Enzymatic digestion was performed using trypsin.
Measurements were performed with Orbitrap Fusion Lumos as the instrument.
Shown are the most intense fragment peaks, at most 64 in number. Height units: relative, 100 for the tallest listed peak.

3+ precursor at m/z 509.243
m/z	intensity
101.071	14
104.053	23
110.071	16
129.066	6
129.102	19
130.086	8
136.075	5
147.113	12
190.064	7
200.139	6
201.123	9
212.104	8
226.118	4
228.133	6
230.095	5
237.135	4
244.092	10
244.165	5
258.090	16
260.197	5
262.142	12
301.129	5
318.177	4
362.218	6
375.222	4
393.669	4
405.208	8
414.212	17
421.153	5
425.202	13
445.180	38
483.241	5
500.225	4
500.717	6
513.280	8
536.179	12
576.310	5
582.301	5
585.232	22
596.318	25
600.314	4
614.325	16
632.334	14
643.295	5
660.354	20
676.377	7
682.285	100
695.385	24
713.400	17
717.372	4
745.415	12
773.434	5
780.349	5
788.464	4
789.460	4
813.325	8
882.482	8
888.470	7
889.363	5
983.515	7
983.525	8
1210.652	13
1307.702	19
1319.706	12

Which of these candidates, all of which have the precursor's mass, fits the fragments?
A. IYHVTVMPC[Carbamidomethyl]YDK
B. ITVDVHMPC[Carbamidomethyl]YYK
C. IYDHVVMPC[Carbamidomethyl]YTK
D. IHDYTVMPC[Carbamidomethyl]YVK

Answer: A
Count of matched b and y ions: 10 for A, 1 for B, 1 for C and 1 for D.

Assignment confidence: 99%
Peaks accounted for: 104.053 -> immonium M; 110.071 -> immonium H; 129.102 -> y1-H2O+; 130.086 -> y1-NH3+; 136.075 -> immonium Y; 147.113 -> y1+; 201.123 -> internal-VT; 230.095 -> internal-PC[Carbamidomethyl]-CO; 237.135 -> internal-HV; 258.090 -> internal-PC[Carbamidomethyl]; 262.142 -> y2+; 301.129 -> internal-YH; 414.212 -> b3+; 421.153 -> internal-PC[Carbamidomethyl]Y; 425.202 -> y3+; 513.280 -> b4+; 536.179 -> internal-PC[Carbamidomethyl]YD; 585.232 -> y4+; 596.318 -> b5-H2O+; 614.325 -> b5+; 682.285 -> y5+; 695.385 -> b6-H2O+; 713.400 -> b6+; 813.325 -> y6+